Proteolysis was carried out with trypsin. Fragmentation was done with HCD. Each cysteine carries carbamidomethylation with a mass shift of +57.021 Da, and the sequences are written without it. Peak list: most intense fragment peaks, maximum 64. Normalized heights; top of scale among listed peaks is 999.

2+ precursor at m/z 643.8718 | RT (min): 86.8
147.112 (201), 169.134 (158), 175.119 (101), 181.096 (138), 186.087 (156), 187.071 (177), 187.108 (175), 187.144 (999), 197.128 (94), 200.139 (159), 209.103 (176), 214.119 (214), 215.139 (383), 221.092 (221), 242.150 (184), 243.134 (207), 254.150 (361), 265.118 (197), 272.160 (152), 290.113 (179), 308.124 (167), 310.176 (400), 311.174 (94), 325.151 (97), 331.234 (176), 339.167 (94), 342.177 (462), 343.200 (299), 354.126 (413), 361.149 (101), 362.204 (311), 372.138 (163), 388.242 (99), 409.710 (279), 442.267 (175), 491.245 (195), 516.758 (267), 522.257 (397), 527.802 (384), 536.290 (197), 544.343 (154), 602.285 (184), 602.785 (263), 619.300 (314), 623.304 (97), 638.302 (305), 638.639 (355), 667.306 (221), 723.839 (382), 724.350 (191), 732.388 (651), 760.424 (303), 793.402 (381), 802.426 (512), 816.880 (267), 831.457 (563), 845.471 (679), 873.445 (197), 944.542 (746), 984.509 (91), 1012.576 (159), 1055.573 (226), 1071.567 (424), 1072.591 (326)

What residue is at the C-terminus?
K (lysine).

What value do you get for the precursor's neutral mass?
Subtract 1.00728 from the m/z and multiply the result by 2: 1285.729 Da.

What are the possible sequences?
1. TLQVILQESQK (confidence 0.99)

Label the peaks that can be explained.
147.11 y(1), 187.14 a(2), 197.13 b(2)-H2O, 215.14 b(2), 343.20 b(3), 362.20 y(3), 442.27 b(4), 491.25 y(4), 527.80 y(9)-H2O^2+, 602.29 y(5)-NH3, 619.30 y(5), 732.39 y(6), 845.47 y(7), 944.54 y(8), 1012.58 b(9), 1055.57 y(9)-NH3, 1072.59 y(9)

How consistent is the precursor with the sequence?
Computed m/z 643.8694, giving +3.8 ppm error.

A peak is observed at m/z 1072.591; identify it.
m/z 1072.591 = y(9); the last 9 residues (QVILQESQK), charge 1+.

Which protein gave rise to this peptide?
Methyl-accepting chemotaxis protein (trg, Q6MJZ4, Bdellovibrio bacteriovorus), residues 427 to 437.